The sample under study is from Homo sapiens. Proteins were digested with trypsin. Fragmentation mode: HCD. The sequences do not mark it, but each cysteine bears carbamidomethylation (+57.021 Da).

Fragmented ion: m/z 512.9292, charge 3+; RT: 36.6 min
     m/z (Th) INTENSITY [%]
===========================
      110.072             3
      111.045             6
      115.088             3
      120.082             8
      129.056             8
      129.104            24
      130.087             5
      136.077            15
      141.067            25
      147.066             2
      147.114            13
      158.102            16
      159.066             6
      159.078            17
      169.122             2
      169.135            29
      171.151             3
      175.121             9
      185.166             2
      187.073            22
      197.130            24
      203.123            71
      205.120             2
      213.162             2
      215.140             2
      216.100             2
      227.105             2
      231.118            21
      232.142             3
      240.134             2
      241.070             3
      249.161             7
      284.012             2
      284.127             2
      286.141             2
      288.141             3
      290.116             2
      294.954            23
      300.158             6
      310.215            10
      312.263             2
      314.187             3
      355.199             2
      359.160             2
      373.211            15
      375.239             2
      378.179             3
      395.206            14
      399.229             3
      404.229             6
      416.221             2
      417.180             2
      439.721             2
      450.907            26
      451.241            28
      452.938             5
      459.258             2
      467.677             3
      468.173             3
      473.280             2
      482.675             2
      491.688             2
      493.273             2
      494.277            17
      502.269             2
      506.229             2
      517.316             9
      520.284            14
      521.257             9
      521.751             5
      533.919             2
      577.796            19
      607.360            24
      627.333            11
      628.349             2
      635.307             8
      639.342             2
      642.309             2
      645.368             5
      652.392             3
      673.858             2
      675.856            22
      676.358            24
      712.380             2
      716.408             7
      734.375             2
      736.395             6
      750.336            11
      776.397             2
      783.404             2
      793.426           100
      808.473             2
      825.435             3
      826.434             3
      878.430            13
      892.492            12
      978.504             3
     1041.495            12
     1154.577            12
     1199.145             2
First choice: (+43.01)-IWNGMVGELVYGR [0.99]
Mods: carbamylation on the N-terminus
Monoisotopic mass: 1535.7555 Da
Share of listed intensity explained: 26%
From protein: Glutamate receptor 3 (GRIA3, P42263)
Protein's organism: Homo sapiens
Residues the ladder does not order: I1-M5, G7-E8
Peak assignments:
* 175.121 = y1 +R
* 232.142 = y2 +G
* 395.206 = y3 +Y
* 494.277 = y4 +V
* 607.360 = y5 +L
* 793.426 = y7 +GE
* 892.492 = y8 +V
* 378.179 = y3-NH3
* 776.397 = y7-NH3
* 129.104 = a1
* 286.141 = int VGE
* 288.141 = int GMV
* 300.158 = int GEL
* 399.229 = int VGEL
* 417.180 = int MVGE
* 136.077 = immonium Y
Likely also present: ADPVLYKDDFPEK (3+, m/z 512.92): y1 147.114, b2 187.073, b3 284.127, y3 373.211, y4 520.284, y5 635.307, y6 750.336, y7 878.430, y8 1041.495, y9 1154.577